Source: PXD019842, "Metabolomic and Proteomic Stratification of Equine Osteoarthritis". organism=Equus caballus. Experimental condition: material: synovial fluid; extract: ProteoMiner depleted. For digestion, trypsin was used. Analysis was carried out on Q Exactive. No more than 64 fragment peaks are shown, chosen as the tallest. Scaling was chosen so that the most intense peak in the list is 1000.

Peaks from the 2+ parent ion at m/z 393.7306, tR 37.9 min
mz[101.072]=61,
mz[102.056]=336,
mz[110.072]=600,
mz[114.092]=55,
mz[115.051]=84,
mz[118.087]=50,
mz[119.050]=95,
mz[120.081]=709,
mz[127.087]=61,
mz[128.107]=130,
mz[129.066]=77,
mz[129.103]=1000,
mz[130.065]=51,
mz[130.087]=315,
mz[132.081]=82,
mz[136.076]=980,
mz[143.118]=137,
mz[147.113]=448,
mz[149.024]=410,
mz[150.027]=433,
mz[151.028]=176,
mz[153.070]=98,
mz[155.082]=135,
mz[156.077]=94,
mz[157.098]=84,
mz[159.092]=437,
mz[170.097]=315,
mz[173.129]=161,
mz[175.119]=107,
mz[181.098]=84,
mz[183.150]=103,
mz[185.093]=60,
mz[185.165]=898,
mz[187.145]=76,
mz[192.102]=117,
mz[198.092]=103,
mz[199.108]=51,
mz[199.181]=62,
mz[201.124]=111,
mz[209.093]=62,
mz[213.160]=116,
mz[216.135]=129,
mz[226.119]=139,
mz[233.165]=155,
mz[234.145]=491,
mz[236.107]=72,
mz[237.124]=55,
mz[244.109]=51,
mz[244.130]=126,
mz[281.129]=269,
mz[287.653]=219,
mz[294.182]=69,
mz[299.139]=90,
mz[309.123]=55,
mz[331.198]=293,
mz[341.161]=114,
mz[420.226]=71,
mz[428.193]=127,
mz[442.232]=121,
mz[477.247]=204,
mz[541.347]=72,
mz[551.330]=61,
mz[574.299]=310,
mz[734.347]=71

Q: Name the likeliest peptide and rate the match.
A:
1. LVPGWSK, probability 0.99

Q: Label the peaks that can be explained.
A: 147.113: y1, 234.145: y2, 420.226: y3, 477.247: y4, 574.299: y5, 287.653: y5++, 213.160: b2, 129.103: y1-H2O, 130.087: y1-NH3, 216.135: y2-H2O, 185.165: a2, 341.161: int PGW, 428.193: int PGWS, 159.092: Imm-W

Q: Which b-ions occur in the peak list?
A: b2.

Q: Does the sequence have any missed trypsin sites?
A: It has none.